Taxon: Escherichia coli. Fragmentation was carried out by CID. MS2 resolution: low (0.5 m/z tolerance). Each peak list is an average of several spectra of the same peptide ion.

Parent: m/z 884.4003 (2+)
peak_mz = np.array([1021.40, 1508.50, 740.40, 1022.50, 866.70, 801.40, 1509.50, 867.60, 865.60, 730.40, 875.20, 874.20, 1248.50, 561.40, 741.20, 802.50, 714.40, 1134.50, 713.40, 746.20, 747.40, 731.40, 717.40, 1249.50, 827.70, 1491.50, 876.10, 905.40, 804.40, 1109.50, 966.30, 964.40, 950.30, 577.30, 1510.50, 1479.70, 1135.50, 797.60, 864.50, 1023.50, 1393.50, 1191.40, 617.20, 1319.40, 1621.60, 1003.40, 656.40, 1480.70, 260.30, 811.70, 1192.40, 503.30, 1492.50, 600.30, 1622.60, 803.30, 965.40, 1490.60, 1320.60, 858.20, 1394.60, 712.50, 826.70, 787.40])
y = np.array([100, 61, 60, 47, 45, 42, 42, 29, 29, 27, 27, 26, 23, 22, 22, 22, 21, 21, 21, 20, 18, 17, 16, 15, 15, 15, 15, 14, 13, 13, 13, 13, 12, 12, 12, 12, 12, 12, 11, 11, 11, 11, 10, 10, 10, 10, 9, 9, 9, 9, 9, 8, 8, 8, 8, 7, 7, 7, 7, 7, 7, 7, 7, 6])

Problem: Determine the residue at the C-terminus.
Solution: Lysine [K].

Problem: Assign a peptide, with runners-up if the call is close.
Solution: {"GGYGNANIGYSHSDDIK": "very high"}

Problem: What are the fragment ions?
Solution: 1021.40 y9 | 1508.50 b15 | 1022.50 y9 isotope | 801.40 y7 | 1509.50 b15 isotope | 730.40 b8-NH3 | 875.20 parent-H2O++ | 1248.50 y11 | 802.50 y7 isotope | 714.40 y6 | 1134.50 y10 | 731.40 b8-NH3 isotope | 717.40 y13++ | 1249.50 y11 isotope | 1491.50 b15-NH3 | 804.40 b9 | 964.40 y8 | 950.30 b10-NH3 | 577.30 y5 | 1135.50 y10 isotope | 1393.50 b14 | 1191.40 b12 | 617.20 b7-NH3 | 1319.40 y12 | 1621.60 b16 | 1003.40 y9-H2O | 260.30 y2 | 1192.40 b12 isotope | 503.30 b6-NH3 | 1492.50 b15-NH3 isotope | 1622.60 b16 isotope | 965.40 y8 isotope | 1320.60 y12 isotope | 1394.60 b14 isotope | 787.40 b9-NH3

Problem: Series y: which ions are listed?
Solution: y2, y5, y6, y7, y8, y9, y10, y11, y12 and y13.